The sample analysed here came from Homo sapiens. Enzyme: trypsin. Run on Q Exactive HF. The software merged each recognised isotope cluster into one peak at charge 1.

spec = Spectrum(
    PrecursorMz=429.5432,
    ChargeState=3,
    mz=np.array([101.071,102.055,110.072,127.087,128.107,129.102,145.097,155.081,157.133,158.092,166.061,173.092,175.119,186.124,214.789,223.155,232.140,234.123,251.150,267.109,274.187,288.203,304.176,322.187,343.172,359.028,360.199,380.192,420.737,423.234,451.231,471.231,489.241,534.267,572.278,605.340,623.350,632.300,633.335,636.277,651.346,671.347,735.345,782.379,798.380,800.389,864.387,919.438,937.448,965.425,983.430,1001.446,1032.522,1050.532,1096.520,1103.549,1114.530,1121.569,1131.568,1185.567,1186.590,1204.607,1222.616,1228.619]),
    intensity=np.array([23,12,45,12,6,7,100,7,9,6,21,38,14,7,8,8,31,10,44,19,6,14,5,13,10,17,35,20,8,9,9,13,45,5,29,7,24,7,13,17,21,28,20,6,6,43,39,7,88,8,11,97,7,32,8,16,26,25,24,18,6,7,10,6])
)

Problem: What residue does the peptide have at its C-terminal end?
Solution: Arginine [R].

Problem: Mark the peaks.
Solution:
101.071	Imm-Q
102.055	Imm-E
110.072	Imm-H
145.097	a2
155.081	b2-H2O
158.092	y1-NH3
173.092	b2
175.119	y1
223.155	int IH-CO
232.140	y2
251.150	int IH
267.109	int HE
322.187	int AIH
343.172	y3-NH3
360.199	y3
380.192	int IHE
423.234	b4
451.231	int AIHE
471.231	y4-H2O
489.241	y4
534.267	b5-H2O
572.278	y5-CH4SO
623.350	a6
633.335	b6-H2O
636.277	y5
651.346	b6
671.347	y6-CH4SO
735.345	y6
798.380	b7
800.389	y7-CH4SO
864.387	y7
937.448	y8-CH4SO
983.430	y8-H2O
1001.446	y8
1050.532	y9-CH4SO
1096.520	y9-H2O
1114.530	y9
1121.569	y10-CH4SO
1185.567	y10

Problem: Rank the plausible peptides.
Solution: TAIHEVM[+15.9949]EQGR [0.99]

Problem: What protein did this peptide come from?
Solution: DNA replication licensing factor MCM3 (MCM3, P25205), residues 420 to 430.

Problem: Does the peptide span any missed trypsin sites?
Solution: It has none.

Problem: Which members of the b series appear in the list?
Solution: b2, b4, b6 and b7.